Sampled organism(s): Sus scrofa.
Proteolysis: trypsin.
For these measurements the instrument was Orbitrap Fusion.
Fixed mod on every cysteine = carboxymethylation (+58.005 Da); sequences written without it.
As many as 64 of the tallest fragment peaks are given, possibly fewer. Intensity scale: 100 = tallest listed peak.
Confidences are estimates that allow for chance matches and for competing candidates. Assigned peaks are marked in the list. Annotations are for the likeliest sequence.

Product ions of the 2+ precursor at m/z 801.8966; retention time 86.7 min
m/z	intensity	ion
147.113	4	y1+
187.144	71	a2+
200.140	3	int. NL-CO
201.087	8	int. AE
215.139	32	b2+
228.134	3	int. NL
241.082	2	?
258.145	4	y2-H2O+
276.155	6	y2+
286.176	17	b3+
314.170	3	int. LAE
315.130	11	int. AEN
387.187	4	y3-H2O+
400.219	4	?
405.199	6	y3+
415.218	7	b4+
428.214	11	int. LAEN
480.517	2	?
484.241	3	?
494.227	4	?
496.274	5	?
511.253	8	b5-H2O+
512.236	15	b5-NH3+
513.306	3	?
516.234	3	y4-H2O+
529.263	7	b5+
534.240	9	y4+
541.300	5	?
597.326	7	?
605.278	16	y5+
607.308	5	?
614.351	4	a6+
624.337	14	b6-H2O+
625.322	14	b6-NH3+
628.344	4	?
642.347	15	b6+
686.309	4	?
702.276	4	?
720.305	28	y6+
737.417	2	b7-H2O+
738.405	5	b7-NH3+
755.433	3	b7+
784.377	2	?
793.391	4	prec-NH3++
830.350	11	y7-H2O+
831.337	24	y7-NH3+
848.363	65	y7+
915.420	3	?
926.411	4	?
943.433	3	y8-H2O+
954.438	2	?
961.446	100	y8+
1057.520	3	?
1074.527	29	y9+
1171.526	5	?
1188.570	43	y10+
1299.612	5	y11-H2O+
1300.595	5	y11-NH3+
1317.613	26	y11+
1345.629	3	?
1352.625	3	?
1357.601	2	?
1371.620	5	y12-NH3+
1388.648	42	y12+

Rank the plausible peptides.
TLAENLIQDAEEEK - 0.99

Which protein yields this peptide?
Olfactomedin-like domain-containing protein (A0A4X1SIJ4), residues 118 to 131 (shared; other genes: 3).

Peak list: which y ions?
y1, y2, y3, y4, y5, y6, y7, y8, y9, y10, y11 and y12.